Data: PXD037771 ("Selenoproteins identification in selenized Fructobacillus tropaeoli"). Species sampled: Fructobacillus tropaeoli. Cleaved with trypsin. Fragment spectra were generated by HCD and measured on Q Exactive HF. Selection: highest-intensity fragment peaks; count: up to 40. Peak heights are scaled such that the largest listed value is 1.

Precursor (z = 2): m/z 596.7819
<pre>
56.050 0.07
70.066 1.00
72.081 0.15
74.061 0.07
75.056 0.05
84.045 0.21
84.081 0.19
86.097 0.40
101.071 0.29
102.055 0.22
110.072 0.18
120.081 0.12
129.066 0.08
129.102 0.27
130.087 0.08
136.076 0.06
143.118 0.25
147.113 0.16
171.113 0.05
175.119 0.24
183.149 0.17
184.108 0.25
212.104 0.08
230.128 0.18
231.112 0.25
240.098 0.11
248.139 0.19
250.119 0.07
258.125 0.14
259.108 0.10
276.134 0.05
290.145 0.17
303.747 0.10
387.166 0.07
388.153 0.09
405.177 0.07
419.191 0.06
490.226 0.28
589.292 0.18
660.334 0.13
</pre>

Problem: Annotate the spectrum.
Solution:
y1 +R: 175.12
y2 +D: 290.15
y3 +E: 419.19
y4 +A: 490.23
y5 +V: 589.29
y6 +A: 660.33
b2 +QF: 276.13
b3 +E: 405.18
b2-18: 258.13
b2-17: 259.11
b3-18: 387.17
b3-17: 388.15
a1: 101.07
a2: 248.14
imm V: 72.08
imm E-18: 84.05
imm E: 102.06
imm F: 120.08

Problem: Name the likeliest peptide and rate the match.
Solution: QFEQAVAEDR
Match confidence: secure
Competing matches: none close